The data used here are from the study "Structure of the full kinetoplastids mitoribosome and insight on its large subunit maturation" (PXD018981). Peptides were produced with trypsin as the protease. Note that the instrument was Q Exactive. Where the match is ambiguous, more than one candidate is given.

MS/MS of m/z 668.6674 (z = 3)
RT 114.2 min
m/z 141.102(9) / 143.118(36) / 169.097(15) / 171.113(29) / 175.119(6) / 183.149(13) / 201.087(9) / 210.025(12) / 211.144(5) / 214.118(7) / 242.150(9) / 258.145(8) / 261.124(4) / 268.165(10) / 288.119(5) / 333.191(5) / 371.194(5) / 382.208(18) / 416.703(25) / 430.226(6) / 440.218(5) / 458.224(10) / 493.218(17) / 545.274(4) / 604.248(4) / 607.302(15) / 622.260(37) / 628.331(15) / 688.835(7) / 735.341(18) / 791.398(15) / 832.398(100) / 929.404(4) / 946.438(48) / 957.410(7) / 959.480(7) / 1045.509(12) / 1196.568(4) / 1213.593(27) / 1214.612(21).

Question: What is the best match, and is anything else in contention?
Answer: AVAESGIYPAVNPLEC(cam)ASR
Match confidence: 0.99

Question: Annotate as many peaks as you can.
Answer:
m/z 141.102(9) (PA-CO internal) / 143.118(36) (a2) / 169.097(15) (PA internal) / 171.113(29) (b2) / 175.119(6) (y1) / 183.149(13) (PL-CO internal) / 201.087(9) (AE internal) / 210.025(12) (?) / 211.144(5) (PL internal) / 214.118(7) (VN internal) / 242.150(9) (b3) / 258.145(8) (SGI internal) / 261.124(4) (YP internal) / 268.165(10) (PAV internal) / 288.119(5) (AES internal) / 333.191(5) (y3) / 371.194(5) (b4) / 382.208(18) (PAVN internal) / 416.703(25) (y7 2+) / 430.226(6) (?) / 440.218(5) (b5-H2O) / 458.224(10) (b5) / 493.218(17) (y4) / 545.274(4) (?) / 604.248(4) (y5-H2O) / 607.302(15) (y11 2+) / 622.260(37) (y5) / 628.331(15) (b7) / 688.835(7) (y12 2+) / 735.341(18) (y6) / 791.398(15) (b8) / 832.398(100) (y7) / 929.404(4) (?) / 946.438(48) (y8) / 957.410(7) (?) / 959.480(7) (b10) / 1045.509(12) (y9) / 1196.568(4) (y11-NH3) / 1213.593(27) (y11) / 1214.612(21) (?).

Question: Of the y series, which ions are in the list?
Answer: y1, y3, y4, y5, y6, y7, y8, y9, y11 and y12.